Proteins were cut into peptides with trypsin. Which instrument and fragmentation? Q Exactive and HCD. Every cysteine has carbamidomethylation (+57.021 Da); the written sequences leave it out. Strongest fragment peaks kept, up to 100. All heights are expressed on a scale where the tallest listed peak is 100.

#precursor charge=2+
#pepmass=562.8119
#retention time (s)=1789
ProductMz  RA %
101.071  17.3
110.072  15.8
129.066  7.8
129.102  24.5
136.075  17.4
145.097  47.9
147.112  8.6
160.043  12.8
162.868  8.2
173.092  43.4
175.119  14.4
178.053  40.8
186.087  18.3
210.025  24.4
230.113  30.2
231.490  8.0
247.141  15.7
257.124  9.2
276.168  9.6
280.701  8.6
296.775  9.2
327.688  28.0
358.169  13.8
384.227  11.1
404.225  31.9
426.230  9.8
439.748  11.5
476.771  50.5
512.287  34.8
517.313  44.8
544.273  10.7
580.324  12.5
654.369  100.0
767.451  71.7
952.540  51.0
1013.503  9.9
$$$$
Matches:
* TAGQLHLQTR (99%)
Formula: C47H81N17O15; Calculated mass: 1123.6098 Da; Matched intensity: 75%; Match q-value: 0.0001
Identified fragments: {"y5": 654.369, "y6": 767.451, "y8": 952.540, "y8^2": 476.771, "a2": 145.097, "y4": 517.313, "b2": 173.092, "y9^2": 512.287, "y3": 404.225, "b3": 230.113, "y5^2": 327.688, "internal-GQ": 186.087, "imm. Q": 101.071, "imm. H": 110.072, "y1": 175.119, "b4": 358.169, "y7-17^2": 439.748, "y6^2": 384.227, "y2": 276.168, "internal-AGQ": 257.124, "internal-AG": 129.066}